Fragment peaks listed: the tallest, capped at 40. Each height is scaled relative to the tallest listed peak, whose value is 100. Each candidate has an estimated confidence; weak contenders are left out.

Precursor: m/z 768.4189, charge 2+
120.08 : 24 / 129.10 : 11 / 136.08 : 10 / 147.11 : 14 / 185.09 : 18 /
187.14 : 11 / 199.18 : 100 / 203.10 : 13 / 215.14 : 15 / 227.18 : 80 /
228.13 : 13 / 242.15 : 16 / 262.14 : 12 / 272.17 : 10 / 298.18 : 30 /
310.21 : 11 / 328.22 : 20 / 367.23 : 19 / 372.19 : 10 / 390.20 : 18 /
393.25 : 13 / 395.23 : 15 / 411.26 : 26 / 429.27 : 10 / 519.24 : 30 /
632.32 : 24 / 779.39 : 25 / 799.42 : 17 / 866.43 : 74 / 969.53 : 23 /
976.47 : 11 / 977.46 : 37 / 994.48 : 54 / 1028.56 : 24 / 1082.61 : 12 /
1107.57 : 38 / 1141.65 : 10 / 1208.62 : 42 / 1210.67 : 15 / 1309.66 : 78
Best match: ILTTLQSFLEQDK, probability 0.99
Formula: C69H114N16O23
Theoretical neutral mass: 1534.8243 Da
Precursor mass error: -0.7 ppm
Matched intensity: 80%
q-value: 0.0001
Protein: Sll0827 protein (sll0827, Q55425)
Peak assignments:
| m/z | ion |
|---|---|
| 147.11 | y1 |
| 262.14 | y2 |
| 390.20 | y3 |
| 519.24 | y4 |
| 632.32 | y5 |
| 779.39 | y6 |
| 866.43 | y7 |
| 994.48 | y8 |
| 1107.57 | y9 |
| 1208.62 | y10 |
| 1309.66 | y11 |
| 227.18 | b2 |
| 328.22 | b3 |
| 429.27 | b4 |
| 129.10 | y1-H2O |
| 372.19 | y3-H2O |
| 976.47 | y8-H2O |
| 977.46 | y8-NH3 |
| 310.21 | b3-H2O |
| 411.26 | b4-H2O |
| 199.18 | a2 |
| 185.09 | int(TT-H2O) |
| 187.14 | int(LT-CO) |
| 203.10 | int(TT) |
| 215.14 | int(LT) |
| 242.15 | int(LQ) |
| 120.08 | immonium F |

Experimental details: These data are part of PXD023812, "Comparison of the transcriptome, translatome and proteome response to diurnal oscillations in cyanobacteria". Origin (species): Synechocystis sp. PCC 6803 substr. GT-I. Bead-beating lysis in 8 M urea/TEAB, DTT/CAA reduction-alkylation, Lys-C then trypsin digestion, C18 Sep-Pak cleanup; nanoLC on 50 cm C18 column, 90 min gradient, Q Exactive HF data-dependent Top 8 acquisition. Experimental condition: strain: PCC 6803 substrain GT-I; material: cells; medium: BG-11; setting: turbidostat photobioreactor, artificial day-night light regime, 7% CO2. Proteins were digested with trypsin. Run on Q Exactive HF, fragmented with HCD.